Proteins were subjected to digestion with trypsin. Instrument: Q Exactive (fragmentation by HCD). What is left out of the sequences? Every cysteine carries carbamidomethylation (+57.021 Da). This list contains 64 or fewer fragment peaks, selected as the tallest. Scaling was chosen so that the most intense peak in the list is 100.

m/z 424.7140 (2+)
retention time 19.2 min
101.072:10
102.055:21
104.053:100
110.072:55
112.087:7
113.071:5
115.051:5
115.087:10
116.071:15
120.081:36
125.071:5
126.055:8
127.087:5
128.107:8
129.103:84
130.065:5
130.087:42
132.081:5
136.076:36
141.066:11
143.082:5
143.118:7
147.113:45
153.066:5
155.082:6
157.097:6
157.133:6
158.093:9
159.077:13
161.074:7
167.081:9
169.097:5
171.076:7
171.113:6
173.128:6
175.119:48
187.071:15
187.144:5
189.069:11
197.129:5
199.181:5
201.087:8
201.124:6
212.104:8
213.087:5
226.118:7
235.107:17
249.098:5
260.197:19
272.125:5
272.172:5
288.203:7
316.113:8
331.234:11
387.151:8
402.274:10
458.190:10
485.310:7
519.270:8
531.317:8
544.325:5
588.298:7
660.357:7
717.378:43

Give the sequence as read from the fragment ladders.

The neutral mass is 847.413 Da for the 2+ precursor at m/z 424.7140.

y ions read from the C-terminal end; the starting point is water plus a proton (19.018):
y1 147.113: +128.095 = K
y2 260.197: +113.084 = L/I
y3 331.234: +71.037 = A
y4 402.274: +71.040 = A
y5 531.317: +129.043 = E
y6 660.357: +129.040 = E
y7 717.378: +57.021 = G
Gap from the last y ion to MH+: 131.04 = M

Match = MGEEAALK, mass (calc.) = 847.411 Da. The mass differences alone cannot distinguish L from I.

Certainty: confident
Peak labels: y1 at 147.113, y2 at 260.197, y3 at 331.234, y4 at 402.274, y5 at 531.317, y6 at 660.357, y7 at 717.378, b2 at 189.069, y1-H2O at 129.103, y1-NH3 at 130.087, a2 at 161.074, internal EAA at 272.125, internal GEE at 316.113, internal GEEA at 387.151, imm(E) at 102.055, imm(M) at 104.053